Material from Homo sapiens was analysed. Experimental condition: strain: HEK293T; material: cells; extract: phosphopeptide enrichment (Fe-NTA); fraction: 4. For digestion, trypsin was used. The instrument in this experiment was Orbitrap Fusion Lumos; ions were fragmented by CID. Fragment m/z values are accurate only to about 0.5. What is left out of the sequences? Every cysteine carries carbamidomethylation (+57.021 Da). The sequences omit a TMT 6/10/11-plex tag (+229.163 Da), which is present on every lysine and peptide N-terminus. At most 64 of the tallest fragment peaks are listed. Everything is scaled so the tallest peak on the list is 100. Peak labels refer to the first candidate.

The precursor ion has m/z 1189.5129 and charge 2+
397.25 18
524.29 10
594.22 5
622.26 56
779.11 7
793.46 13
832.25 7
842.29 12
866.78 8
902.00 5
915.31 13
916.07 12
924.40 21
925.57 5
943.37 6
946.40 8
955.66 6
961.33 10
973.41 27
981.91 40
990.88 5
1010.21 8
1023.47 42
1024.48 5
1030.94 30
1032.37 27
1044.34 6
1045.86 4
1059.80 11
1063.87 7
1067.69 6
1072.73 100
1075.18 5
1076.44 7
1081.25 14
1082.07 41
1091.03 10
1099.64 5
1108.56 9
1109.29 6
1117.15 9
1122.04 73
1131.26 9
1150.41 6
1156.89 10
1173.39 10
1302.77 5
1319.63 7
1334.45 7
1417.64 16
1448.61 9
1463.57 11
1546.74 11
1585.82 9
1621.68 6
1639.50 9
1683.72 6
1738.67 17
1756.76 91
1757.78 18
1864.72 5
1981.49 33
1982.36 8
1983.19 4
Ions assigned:
mz,ion
397.25,b1
524.29,b3-H3PO4
622.26,b3
793.46,b12-H3PO4^2+
832.25,y7
842.29,b12^2+
866.78,b13-H3PO4^2+
915.31,b6
924.40,b14-H3PO4^2+
943.37,y8-H2O
946.40,b7-H3PO4
961.33,y8
973.41,b14^2+
981.91,b15-H3PO4^2+
1030.94,b15^2+
1032.37,b16-H3PO4^2+
1044.34,b7
1076.44,y9
1082.07,b17-H3PO4^2+
1122.04,b17-H2O^2+
1131.26,b17^2+
1173.39,b8
1302.77,b9
1319.63,b10-H3PO4
1334.45,y11
1417.64,b10
1448.61,b11-H3PO4
1463.57,y12
1546.74,b11
1585.82,b12-H3PO4
1683.72,b12
1738.67,y15-H2O
1756.76,y15
1757.78,y15 isotope
1981.49,y17
1982.36,y17 isotope
Proposed sequence: S(+79.97)PQPPVEEEDEHFDDTVV (almost certain, 99%)
Bonds covered: 12 of 17; Taxon: Homo sapiens; Peptide ends: one end was not made by the enzyme